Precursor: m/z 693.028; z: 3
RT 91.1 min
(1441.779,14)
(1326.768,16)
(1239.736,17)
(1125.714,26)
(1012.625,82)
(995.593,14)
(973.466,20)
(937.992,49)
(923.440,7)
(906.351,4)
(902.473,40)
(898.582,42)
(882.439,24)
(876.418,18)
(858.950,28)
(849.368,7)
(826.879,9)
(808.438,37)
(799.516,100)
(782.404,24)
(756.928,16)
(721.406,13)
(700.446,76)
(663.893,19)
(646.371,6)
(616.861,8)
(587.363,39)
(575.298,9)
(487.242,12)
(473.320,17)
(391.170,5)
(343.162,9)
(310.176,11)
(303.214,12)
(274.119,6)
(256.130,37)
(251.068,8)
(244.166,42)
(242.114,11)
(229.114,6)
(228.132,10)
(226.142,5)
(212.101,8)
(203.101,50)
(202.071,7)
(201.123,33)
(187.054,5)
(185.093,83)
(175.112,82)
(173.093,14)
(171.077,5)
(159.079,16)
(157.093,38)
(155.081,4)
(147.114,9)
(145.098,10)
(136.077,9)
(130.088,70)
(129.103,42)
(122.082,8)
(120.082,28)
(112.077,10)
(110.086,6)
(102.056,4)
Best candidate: TTASTCADSNLNVVLNGLKR
Probability correct: 0.99
Mods: none
Elemental formula: C85H149N27O31S
Calculated monoisotopic mass: 2076.0634 Da
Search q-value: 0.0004
Taxon: Paramecium tetraurelia
Neutral mass: 2076.062 Da
Stretches of unproven order: G17-L18, K19-R20
Ions assigned:
(1441.779,14) "?"
(1326.768,16) "y12"
(1239.736,17) "y11"
(1125.714,26) "y10"
(1012.625,82) "y9"
(995.593,14) "y9-NH3"
(973.466,20) "?"
(937.992,49) "y18 2+"
(923.440,7) "?"
(906.351,4) "?"
(902.473,40) "y17 2+"
(898.582,42) "y8"
(882.439,24) "?"
(876.418,18) "?"
(858.950,28) "y16 2+"
(849.368,7) "?"
(826.879,9) "?"
(808.438,37) "y15 2+"
(799.516,100) "y7"
(782.404,24) "?"
(756.928,16) "y14 2+"
(721.406,13) "y13 2+"
(700.446,76) "y6"
(663.893,19) "y12 2+"
(646.371,6) "?"
(616.861,8) "?"
(587.363,39) "y5"
(575.298,9) "?"
(487.242,12) "?"
(473.320,17) "y4"
(391.170,5) "?"
(343.162,9) "b4-H2O"
(310.176,11) "?"
(303.214,12) "y2"
(274.119,6) "?"
(256.130,37) "b3-H2O"
(251.068,8) "?"
(244.166,42) "?"
(242.114,11) "?"
(229.114,6) "?"
(228.132,10) "int. NL"
(226.142,5) "?"
(212.101,8) "?"
(203.101,50) "b2"
(202.071,7) "?"
(201.123,33) "?"
(187.054,5) "?"
(185.093,83) "b2-H2O"
(175.112,82) "?"
(173.093,14) "int. TA"
(171.077,5) "?"
(159.079,16) "?"
(157.093,38) "?"
(155.081,4) "int. TA-H2O"
(147.114,9) "?"
(145.098,10) "int. TA-CO"
(136.077,9) "?"
(130.088,70) "?"
(129.103,42) "?"
(122.082,8) "?"
(120.082,28) "?"
(112.077,10) "?"
(110.086,6) "?"
(102.056,4) "?"

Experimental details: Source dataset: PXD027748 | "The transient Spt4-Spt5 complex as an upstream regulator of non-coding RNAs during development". Source organism: Paramecium tetraurelia. Proteins were subjected to digestion with trypsin. Run on Q Exactive.